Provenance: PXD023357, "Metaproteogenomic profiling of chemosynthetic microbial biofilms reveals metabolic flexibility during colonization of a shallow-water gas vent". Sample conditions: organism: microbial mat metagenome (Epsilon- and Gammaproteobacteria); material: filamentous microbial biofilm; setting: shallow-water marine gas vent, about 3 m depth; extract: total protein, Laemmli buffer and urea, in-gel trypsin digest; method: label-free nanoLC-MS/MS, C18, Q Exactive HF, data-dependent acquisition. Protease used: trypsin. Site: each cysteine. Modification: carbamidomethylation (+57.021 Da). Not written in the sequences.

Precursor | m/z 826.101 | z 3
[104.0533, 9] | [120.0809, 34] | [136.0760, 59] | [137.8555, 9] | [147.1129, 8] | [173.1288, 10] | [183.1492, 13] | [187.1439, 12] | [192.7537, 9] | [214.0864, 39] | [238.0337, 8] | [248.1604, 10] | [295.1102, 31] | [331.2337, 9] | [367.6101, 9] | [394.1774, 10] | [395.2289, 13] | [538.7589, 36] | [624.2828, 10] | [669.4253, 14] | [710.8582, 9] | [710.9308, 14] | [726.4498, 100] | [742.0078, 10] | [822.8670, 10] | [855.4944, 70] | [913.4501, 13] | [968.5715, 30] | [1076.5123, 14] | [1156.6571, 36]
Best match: FM(ox)VIASTFYMLSTIEGPIQAIK (confident)
Modifications: oxidation on M2
Formula: C115H182N24O32S2
Theoretical neutral mass: 2475.2793 Da
Explained intensity: 66%
Backbone bonds with an ion: 11 of 21
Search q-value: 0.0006
Measured neutral mass: 2475.281 Da
Peak identities: {"104.05": "Imm-M", "120.08": "Imm-F", "136.08": "Imm-Y", "147.11": "y1", "295.11": "b2", "331.23": "y3", "394.18": "b3", "669.43": "y6", "726.45": "y7", "855.49": "y8", "913.45": "b8", "968.57": "y9", "1076.51": "b9", "1156.66": "y11"}